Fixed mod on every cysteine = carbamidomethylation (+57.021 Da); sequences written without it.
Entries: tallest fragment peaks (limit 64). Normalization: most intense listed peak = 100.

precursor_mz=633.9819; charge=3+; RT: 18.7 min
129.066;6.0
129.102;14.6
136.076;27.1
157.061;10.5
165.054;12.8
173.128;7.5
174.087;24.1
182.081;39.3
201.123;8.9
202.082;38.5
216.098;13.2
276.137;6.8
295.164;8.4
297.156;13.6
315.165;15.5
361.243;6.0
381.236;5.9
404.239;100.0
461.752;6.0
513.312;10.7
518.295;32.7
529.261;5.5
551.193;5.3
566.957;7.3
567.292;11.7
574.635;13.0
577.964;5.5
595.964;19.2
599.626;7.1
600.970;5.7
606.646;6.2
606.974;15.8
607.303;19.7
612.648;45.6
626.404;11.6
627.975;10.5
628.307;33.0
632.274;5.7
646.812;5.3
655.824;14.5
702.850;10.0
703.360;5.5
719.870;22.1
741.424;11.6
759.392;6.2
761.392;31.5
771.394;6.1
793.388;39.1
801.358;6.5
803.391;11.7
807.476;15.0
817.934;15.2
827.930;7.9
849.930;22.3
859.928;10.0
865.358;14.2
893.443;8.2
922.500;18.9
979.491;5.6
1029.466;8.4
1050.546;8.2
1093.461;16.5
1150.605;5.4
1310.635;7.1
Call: NSIM(ox)KCDIDIRKDLY
How sure: very strong, 99%
Modifications: oxidation on M4
Formula: C80H134N22O27S2
Matched intensity: 77%
Bond coverage: 11 of 14
Peak annotations:
129.066;6.0 none
129.102;14.6 none
136.076;27.1 imm Y
157.061;10.5 none
165.054;12.8 none
173.128;7.5 int SI-CO
174.087;24.1 a2
182.081;39.3 y1
201.123;8.9 int SI
202.082;38.5 b2
216.098;13.2 none
276.137;6.8 int M(ox)K
295.164;8.4 y2
297.156;13.6 b3-H2O
315.165;15.5 b3
361.243;6.0 none
381.236;5.9 none
404.239;100.0 y6++
461.752;6.0 y7++
513.312;10.7 int DIRK
518.295;32.7 y8++
529.261;5.5 y12+++
551.193;5.3 int M(ox)KCD
566.957;7.3 y13+++
567.292;11.7 y9-NH3++
574.635;13.0 none
577.964;5.5 none
595.964;19.2 y14+++
599.626;7.1 none
600.970;5.7 none
606.646;6.2 none
606.974;15.8 none
607.303;19.7 none
612.648;45.6 p-CH4SO+++
626.404;11.6 none
627.975;10.5 p-H2O+++
628.307;33.0 p-NH3+++
632.274;5.7 none
646.812;5.3 y10-H2O++
655.824;14.5 y10++
702.850;10.0 none
703.360;5.5 none
719.870;22.1 y11++
741.424;11.6 none
759.392;6.2 none
761.392;31.5 y12-CH4SO++
771.394;6.1 none
793.388;39.1 y12++
801.358;6.5 b7-CH4SO
803.391;11.7 b13++
807.476;15.0 y6
817.934;15.2 y13-CH4SO++
827.930;7.9 none
849.930;22.3 y13++
859.928;10.0 b14++
865.358;14.2 b7
893.443;8.2 y14++
922.500;18.9 y7
979.491;5.6 none
1029.466;8.4 b9-CH4SO
1050.546;8.2 none
1093.461;16.5 b9
1150.605;5.4 y9
1310.635;7.1 y10

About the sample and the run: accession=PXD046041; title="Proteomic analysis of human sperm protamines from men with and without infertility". The sample was sourced from Homo sapiens. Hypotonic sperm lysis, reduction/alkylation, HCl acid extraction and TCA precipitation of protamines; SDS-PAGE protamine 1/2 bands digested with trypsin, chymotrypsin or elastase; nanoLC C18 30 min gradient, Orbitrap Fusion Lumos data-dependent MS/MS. The sample: material: sperm; extract: acid-extracted protamines, gel bands of protamine 1 and 2. Enzyme used for proteolysis: chymotrypsin. MS instrument: Orbitrap Fusion Lumos.